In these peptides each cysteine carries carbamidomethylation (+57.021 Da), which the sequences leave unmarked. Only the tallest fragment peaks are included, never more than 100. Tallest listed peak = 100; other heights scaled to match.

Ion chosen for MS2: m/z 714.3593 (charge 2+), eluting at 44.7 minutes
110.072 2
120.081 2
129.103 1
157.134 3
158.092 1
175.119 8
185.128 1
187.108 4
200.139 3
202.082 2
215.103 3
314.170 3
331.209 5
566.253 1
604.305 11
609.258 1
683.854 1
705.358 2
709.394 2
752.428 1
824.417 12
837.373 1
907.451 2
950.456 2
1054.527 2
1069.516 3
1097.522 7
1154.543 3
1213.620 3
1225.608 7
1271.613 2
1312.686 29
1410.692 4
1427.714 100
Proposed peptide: DVVFLIDGSEGVR and a sodium ion in place of a proton (+21.982 Da), position not fixed by the fragments, probability 0.90
Protein: Collagen alpha-3(VI) chain (Col6a3, E9PWQ3); Location: 1026-1038; Species: Mus musculus; Precursor neutral mass: 1426.704 Da
Fragment assignments: {"120.08": "F immonium", "158.09": "y1-NH3", "175.12": "y1", "187.11": "a2", "215.10": "b2", "314.17": "b3", "331.21": "y3", "604.31": "y6", "705.36": "parent-H2O^2", "824.42": "b7", "837.37": "y8-NH3", "950.46": "b9-H2O", "1069.52": "a10", "1097.52": "b10", "1154.54": "b11", "1213.62": "y11", "1312.69": "y12", "1427.71": "parent"}

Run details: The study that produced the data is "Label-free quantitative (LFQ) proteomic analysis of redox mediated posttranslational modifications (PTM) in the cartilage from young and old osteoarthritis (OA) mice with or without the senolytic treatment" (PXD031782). This one is from Mus musculus. The study asks whether intra-articular senolytic treatment (UBX0101, a p53/MDM2 interaction inhibitor) changes oxidative post-translational modifications (advanced glycation and lipoxidation end products) and protein abundance in knee joint cartilage of young and aged mice with surgically induced osteoarthritis. Young (10 week) and aged (19 month) male mice received anterior cruciate ligament transection and then vehicle or UBX0101 injections, and cartilage proteins were analysed by label-free proteomics. The peptides result from digestion with trypsin. The spectra were recorded on Q Exactive HF.